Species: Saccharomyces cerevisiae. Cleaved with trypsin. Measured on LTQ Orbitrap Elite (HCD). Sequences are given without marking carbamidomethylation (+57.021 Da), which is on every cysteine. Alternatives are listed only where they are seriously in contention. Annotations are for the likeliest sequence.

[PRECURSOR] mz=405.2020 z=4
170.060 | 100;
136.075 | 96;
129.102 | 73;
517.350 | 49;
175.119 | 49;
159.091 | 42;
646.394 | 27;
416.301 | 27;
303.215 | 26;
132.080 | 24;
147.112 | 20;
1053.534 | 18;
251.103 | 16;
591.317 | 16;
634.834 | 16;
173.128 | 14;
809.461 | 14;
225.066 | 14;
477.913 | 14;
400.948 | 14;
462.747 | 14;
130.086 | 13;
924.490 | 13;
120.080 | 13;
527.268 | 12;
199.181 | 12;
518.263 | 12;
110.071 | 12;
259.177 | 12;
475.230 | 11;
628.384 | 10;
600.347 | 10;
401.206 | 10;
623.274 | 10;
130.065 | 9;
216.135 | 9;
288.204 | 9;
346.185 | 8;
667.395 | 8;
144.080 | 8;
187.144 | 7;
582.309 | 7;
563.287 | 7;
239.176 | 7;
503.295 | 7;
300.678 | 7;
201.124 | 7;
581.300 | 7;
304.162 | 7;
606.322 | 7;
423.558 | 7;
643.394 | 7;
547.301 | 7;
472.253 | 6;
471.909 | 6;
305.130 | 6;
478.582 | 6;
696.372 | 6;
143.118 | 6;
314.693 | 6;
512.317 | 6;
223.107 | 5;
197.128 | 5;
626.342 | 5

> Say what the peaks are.
136.08: Y immonium, 159.09: W immonium, 175.12: y1, 216.14: y5 3+, 251.10: int. YS, 259.18: y4 2+, 303.22: y2, 314.69: y5-H2O 2+, 400.95: prec-NH3 4+, 416.30: y3, 423.56: y10 3+, 462.75: y7 2+, 477.91: y11 3+, 517.35: y4, 518.26: y8-H2O 2+, 527.27: y8 2+, 582.31: y9-H2O 2+, 591.32: y9 2+, 628.38: y5-H2O, 634.83: y10 2+, 646.39: y5, 809.46: y6, 924.49: y7, 1053.53: y8

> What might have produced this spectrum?
WYSKEDYETLKR
Certainty: 99%

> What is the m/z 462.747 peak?
The signal at m/z 462.747 is annotated y7 2+: the last 7 residues (DYETLKR), charge 2+.